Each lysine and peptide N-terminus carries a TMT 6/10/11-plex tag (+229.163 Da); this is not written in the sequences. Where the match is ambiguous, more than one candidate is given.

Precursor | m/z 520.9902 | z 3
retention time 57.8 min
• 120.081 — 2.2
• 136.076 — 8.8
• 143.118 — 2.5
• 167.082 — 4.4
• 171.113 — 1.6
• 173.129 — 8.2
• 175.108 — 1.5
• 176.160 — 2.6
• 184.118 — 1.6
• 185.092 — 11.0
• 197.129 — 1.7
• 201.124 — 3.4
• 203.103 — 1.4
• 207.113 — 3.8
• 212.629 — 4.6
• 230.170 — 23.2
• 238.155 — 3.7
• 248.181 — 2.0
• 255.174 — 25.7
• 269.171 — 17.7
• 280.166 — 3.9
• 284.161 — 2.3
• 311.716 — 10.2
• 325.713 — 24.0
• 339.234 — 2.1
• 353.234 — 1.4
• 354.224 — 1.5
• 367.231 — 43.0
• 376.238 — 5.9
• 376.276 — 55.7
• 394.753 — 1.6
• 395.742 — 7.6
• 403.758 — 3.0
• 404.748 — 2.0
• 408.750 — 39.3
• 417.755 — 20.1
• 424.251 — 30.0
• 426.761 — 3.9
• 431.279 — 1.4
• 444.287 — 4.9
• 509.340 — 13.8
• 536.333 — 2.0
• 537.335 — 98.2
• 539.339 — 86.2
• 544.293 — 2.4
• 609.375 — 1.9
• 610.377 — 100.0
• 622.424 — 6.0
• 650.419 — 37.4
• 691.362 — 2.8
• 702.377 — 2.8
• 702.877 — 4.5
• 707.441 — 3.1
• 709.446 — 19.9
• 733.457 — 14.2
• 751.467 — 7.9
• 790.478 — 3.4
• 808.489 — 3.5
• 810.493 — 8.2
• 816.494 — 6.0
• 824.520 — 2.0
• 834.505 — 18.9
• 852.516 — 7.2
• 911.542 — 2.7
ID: HGLLTTVAYK
How sure: very high
Modified residues: only the fixed ones; Calculated mass: 1559.9441 Da; Share of listed intensity explained: 81%; Source protein: glycerol kinase (Gk2, Q961K9); Protein positions: 316-325; Observed mass: 1559.949 Da; Order not shown by the fragments: none
Identified fragments: y1 = 376.276 | y2 = 539.339 | y3 = 610.377 | y4 = 709.446 | y5 = 810.493 | y6 = 911.542 | b1 = 367.231 | b1^2+ = 184.118 | b2 = 424.251 | b2^2+ = 212.629 | b3 = 537.335 | b3^2+ = 269.171 | b4 = 650.419 | b4^2+ = 325.713 | b5 = 751.467 | b5^2+ = 376.238 | b6 = 852.516 | b6^2+ = 426.761 | b5-H2O = 733.457 | b6-H2O = 834.505 | b6-H2O^2+ = 417.755 | a1 = 339.234 | a3 = 509.340 | a4 = 622.424 | a6 = 824.520 | GL-CO internal = 143.118 | GL internal = 171.113 | TV-CO internal = 173.129 | TT-CO internal = 175.108 | TT-H2O internal = 185.092 | TV internal = 201.124 | TT internal = 203.103 | immonium Y = 136.076 | cleaved tag = 230.170

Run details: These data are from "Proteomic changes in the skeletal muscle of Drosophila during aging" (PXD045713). Biological source: Drosophila melanogaster. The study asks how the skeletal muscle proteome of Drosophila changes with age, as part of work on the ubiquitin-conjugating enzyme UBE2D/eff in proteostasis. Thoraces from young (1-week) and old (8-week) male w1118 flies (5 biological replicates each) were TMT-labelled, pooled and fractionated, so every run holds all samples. Conditions of this sample: run type: fraction series; strain: w1118; material: thorax (skeletal muscle), male; mixed conditions: age 1 week and 8 weeks; fraction: 12. Proteins were proteolysed with trypsin. Acquisition details: instrument Orbitrap Fusion, fragmentation HCD.